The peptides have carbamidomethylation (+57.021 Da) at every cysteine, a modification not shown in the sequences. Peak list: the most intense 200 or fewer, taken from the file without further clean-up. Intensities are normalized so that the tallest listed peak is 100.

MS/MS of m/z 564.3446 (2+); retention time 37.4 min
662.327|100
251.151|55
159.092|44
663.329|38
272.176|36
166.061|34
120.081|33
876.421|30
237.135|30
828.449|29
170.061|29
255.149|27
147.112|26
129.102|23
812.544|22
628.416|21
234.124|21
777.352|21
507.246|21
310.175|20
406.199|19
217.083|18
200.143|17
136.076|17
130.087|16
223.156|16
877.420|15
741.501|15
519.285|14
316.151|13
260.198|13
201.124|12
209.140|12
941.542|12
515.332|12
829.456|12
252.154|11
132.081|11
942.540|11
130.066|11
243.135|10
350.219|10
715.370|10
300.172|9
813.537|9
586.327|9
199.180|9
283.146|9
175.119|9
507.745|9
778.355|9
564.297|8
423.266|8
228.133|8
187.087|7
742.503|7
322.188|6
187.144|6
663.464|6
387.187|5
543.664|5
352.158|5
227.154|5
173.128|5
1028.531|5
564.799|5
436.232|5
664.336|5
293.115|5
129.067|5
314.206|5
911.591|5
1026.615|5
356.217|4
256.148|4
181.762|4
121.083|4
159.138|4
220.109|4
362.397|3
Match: TDVAILLNLR
Reliability: good, 90%
Other contenders: none
Formula: C50H90N14O15
Share of listed intensity explained: 10%
Backbone bonds with an ion: 6 of 9
Neutral mass: 1126.675 Da
Order not shown by the fragments: T1-D2, L7-L9
Ion assignments:
175.119 y1
515.332 y4
628.416 y5
741.501 y6
812.544 y7
217.083 b2
316.151 b3
387.187 b4
742.503 y6 isotope

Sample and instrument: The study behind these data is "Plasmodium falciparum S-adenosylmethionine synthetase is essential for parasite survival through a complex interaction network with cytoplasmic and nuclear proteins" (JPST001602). Conditions of this sample: organism: Plasmodium falciparum; strain: NF54; extract: streptavidin pull-down of biotinylated proteins; method: nanoLC-MS/MS Orbitrap Exploris 480 DDA positive mode. Digest: trypsin. Ions fragmented via HCD.